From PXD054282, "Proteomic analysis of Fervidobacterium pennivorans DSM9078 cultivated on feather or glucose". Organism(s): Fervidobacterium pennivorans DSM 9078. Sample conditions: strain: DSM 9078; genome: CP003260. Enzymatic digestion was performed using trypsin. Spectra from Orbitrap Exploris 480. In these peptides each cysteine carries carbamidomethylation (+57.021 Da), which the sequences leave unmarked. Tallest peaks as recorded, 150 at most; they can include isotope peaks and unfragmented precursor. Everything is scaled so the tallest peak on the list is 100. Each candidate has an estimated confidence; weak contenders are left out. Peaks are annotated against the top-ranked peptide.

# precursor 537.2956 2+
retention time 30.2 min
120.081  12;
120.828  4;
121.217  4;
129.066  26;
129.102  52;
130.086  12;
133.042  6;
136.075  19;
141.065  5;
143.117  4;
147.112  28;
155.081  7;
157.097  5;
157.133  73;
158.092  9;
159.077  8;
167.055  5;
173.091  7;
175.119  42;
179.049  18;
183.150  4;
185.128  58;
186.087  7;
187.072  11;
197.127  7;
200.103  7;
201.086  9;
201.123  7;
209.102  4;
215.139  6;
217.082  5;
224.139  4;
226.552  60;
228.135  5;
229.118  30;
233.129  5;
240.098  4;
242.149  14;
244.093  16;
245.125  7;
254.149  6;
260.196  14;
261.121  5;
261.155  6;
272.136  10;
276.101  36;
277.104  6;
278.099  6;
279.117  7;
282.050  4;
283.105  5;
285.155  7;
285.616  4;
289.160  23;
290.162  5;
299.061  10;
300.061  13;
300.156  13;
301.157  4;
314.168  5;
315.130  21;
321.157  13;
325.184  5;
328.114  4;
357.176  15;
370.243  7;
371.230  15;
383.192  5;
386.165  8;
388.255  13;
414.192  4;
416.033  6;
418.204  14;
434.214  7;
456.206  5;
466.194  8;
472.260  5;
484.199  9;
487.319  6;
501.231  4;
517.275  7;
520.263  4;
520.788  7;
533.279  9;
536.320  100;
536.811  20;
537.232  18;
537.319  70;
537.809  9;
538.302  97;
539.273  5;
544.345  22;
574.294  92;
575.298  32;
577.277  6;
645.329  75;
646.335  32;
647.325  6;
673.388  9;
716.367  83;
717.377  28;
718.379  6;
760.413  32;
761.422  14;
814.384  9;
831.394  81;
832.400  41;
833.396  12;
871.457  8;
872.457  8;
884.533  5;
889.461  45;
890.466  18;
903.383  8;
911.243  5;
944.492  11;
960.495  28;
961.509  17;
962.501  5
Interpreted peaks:
  157.133 a2
  185.128 b2
  129.102 y1-H2O
  889.461 y8
  760.413 y7
  960.495 y9
  147.112 y1
  544.345 y5
  890.466 y8 13C
  371.230 y3-NH3
  761.422 y7 13C
  260.196 y2
  388.255 y3
  130.086 y1-NH3
  673.388 y6
  814.384 b8
  871.457 y8-H2O
  872.457 y8-H2O 13C
  285.155 int(GVQ)
  370.243 y3-H2O
  487.319 y4
  314.168 b3
  383.192 b4-H2O
Best hit: LAESEGVQIK [99%]
Modified residues: none | Formula: C46H80N12O17 | Calculated mass: 1072.5764 Da | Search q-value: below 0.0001 | Organism: Fervidobacterium pennivorans | Order taken from the database: none
Probably co-isolated: GALDAAGVENR, 2+, precursor 536.77. Ions: b2 129.066, y1 175.119, b3 242.149, y2 289.160, b4 357.176, y3 418.204, y4 517.275, y5 574.294, y6 645.329, y7 716.367, y8 831.394